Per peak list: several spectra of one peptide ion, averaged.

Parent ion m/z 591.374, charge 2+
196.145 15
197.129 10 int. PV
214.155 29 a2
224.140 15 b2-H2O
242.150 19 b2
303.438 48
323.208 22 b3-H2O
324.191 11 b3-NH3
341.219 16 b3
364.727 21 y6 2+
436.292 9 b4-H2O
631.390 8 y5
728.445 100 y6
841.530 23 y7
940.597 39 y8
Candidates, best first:
  QIVIPPVLFR | good
Formula: C58H96N14O12
Order not fixed by the main ion series: Q1-I2, P6-R10

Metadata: Organism: Escherichia coli. Fragmentation method: HCD.